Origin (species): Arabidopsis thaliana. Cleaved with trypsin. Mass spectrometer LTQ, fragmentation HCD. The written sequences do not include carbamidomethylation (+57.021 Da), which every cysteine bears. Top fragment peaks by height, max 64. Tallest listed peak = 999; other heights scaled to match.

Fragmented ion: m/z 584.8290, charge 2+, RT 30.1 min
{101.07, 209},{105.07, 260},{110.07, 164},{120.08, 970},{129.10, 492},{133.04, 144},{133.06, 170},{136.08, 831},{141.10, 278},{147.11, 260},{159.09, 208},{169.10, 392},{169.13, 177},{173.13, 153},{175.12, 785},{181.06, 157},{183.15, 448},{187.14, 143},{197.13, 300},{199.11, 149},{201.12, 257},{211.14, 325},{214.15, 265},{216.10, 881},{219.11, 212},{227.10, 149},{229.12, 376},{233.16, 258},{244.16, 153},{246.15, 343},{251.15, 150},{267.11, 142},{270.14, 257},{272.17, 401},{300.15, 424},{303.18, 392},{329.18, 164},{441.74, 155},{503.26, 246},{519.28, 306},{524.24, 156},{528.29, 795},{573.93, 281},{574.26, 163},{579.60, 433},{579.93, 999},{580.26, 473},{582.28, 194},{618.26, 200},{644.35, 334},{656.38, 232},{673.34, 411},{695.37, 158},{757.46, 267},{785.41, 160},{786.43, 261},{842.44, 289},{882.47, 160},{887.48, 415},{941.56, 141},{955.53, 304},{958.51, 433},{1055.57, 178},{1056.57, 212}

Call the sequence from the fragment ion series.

The precursor ion at m/z 584.8290 carries charge 2+, so its neutral mass is 1167.643 Da.

Here is the y series, read from the C-terminus and starting from water plus a proton (19.018):
y1 175.12: +156.10 = R
y2 272.17: +97.05 = P
y 673.34: +401.17 = a gap of unknown composition
y 786.43: +113.09 = L/I
y 887.48: +101.05 = T
y 958.51: +71.03 = A
y 1055.57: +97.06 = P
MH+ minus the last y ion: 113.08 = L/I

So far the sequence reads LPATL{401.17}PR, with masses in place of the unread parts. Read L as L or I.

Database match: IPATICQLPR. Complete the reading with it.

C[Carbamidomethyl]QL weighs 401.173, for the gap of 401.17.
Its calculated mass is 1167.643 Da, and the precursor gives 1167.643.

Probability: 99%
Peak annotations: 101.07 immonium Q, 133.04 immonium C(cam), 175.12 y1, 183.15 a2, 211.14 b2, 270.14 int. PAT, 272.17 y2, 519.28 y9-H2O^2, 528.29 y9^2, 673.34 y5, 786.43 y6, 887.48 y7, 958.51 y8, 1055.57 y9, 1056.57 y9 isotope
Likely interfering peptide: SQLFINSYAK, charge 2, m/z 585.81; its peaks: 147.11 y1, 216.10 b2, 329.18 b3, 582.28 y5, 695.37 y6, 842.44 y7